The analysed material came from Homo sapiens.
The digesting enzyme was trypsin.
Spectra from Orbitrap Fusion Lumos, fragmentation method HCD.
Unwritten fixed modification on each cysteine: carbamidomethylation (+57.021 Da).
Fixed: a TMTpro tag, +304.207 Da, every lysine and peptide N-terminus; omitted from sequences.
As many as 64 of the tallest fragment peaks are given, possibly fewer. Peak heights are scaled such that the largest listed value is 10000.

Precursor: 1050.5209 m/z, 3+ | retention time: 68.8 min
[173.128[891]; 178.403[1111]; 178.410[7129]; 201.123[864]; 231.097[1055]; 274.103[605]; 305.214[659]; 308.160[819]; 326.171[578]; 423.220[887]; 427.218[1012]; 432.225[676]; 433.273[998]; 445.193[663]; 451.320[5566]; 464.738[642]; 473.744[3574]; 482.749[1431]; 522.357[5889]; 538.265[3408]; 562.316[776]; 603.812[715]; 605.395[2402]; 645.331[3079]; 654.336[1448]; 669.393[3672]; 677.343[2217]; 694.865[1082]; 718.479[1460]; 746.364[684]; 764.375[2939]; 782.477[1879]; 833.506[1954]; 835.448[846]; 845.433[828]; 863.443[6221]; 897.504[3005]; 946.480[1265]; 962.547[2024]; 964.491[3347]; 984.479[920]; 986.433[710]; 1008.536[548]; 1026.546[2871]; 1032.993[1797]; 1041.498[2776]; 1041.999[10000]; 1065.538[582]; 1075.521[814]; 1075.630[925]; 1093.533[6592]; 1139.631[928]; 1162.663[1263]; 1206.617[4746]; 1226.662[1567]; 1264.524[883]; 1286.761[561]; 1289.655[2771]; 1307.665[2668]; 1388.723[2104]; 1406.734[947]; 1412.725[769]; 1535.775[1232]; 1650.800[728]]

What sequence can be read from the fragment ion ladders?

Neutral precursor mass: 3148.541 Da, from m/z 1050.5209 at charge 3+.

The y series goes from the C-terminus, and its starting value is water plus a proton (19.018):
y1 451.320: +432.302 = K(+304.21)
y2 522.357: +71.037 = A
y3 669.393: +147.036 = M(+15.99)
y4 782.477: +113.084 = L/I
y5 897.504: +115.027 = D
y6 1026.546: +129.042 = E
y7 1139.631: +113.085 = L/I
y8 1226.662: +87.031 = S
y? 1412.725: +186.063 = a gap that may be W, or A + D, or E + G (this step gives no order)
Going from the last y ion to the whole peptide (MH+): 1736.82 = an open gap

For the b series, read from the N-terminus and start from a proton (1.007):
b1 433.273: +432.266 = Q with the terminal +304.21
b2 562.316: +129.043 = E
b3 677.343: +115.027 = D
b4 764.375: +87.032 = S
b5 863.443: +99.068 = V
b6 964.491: +101.048 = T
b7 1093.533: +129.042 = E
b8 1206.617: +113.084 = L/I
b9 1307.665: +101.048 = T
b10 1406.734: +99.069 = V
b11 1535.775: +129.041 = E
b12 1650.800: +115.025 = D

b 1650.800 plus y 1412.725 differs from the neutral mass plus two protons by 87.03 = S

Reading, N- to C-terminus: QEDSVTELTVEDS[gap 186.063]SLEDLM(+15.99)AK (unresolved stretches are given as masses). Leu and Ile weigh the same, so both are written L.

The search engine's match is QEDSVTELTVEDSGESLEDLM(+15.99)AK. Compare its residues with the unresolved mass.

Gap 186.063 -> GE (186.064)
Its calculated mass is 3148.547 Da, and the precursor gives 3148.541.

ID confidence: 99%
Labelled peaks:
y1 451.320
y2 522.357
y3 669.393
y4 782.477
y5 897.504
y6 1026.546
y7 1139.631
y8 1226.662
y10 1412.725
b1 433.273
b2 562.316
b3 677.343
b4 764.375
b5 863.443
b6 964.491
b7 1093.533
b8 1206.617
b9 1307.665
b10 1406.734
b11 1535.775
b12 1650.800
y3-CH4SO 605.395
y4-CH4SO 718.479
y5-CH4SO 833.506
y6-CH4SO 962.547
y6-H2O 1008.536
y7-CH4SO 1075.630
y8-CH4SO 1162.663
b4-H2O 746.364
b5-H2O 845.433
b6-H2O 946.480
b7-H2O 1075.521
b9-H2O 1289.655
b10-H2O 1388.723
a5 835.448
a7 1065.538
VT-CO internal 173.128
VT internal 201.123
TE internal 231.097
SGE internal 274.103
TVED internal 445.193
tag ion 305.214